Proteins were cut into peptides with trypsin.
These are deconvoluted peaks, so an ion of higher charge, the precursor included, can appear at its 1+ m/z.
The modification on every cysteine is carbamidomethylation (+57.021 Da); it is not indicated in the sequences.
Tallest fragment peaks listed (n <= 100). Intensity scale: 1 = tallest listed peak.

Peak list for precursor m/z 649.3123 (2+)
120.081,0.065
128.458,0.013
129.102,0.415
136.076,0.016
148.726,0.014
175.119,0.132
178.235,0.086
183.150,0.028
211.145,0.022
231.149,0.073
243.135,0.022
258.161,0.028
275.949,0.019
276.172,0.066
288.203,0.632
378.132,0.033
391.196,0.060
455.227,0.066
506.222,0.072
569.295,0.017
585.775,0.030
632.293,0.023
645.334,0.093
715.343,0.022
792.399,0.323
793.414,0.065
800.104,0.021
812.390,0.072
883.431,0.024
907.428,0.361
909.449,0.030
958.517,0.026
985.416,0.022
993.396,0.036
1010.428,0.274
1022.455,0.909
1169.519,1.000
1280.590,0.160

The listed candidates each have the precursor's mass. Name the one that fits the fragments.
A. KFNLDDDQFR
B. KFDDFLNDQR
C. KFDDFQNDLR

C

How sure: firm
Labelled peaks:
175.119	y(1) +R
288.203	y(2) +L
645.334	y(5) +QND
792.399	y(6) +F
907.428	y(7) +D
1022.455	y(8) +D
1169.519	y(9) +F
276.172	b(2) +KF
391.196	b(3) +D
506.222	b(4) +D
1010.428	b(8)
258.161	b(2)-18
993.396	b(8)-17
378.132	FDD internal
120.081	immonium F